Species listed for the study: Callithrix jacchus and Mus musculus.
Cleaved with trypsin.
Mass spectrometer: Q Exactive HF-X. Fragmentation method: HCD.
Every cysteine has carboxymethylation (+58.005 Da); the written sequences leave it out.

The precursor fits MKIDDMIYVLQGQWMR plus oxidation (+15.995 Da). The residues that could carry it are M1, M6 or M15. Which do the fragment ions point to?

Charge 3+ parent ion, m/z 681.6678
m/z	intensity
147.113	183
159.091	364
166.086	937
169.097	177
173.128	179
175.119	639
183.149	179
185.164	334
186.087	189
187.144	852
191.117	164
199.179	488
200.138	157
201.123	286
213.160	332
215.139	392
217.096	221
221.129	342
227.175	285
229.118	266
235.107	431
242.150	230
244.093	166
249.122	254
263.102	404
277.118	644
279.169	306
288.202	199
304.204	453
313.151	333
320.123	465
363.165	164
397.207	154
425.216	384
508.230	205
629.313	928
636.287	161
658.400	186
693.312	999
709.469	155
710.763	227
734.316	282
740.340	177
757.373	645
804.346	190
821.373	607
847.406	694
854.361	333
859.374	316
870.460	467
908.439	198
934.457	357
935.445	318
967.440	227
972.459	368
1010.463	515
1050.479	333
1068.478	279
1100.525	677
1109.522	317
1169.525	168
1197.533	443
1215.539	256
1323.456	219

When tested against y5 at 693.312, y6 at 821.373 and b7 at 847.406, the placement at M15 holds and the placement at M6 does not. The evidence from y5 at 693.312, y6 at 821.373 and b7 at 847.406 fits M15 and not M1. Assigned site M15: MKIDDMIYVLQGQWM(+15.99)R.

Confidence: very strong, 99%
Matched peaks: 159.091 -> imm(W) | 175.119 -> y1 | 508.230 -> y3 | 629.313 -> y5-CH4SO | 636.287 -> y4 | 693.312 -> y5 | 734.316 -> b6 | 757.373 -> y6-CH4SO | 804.346 -> y6-NH3 | 821.373 -> y6 | 847.406 -> b7 | 870.460 -> y7-CH4SO | 934.457 -> y7 | 1010.463 -> b8 | 1109.522 -> b9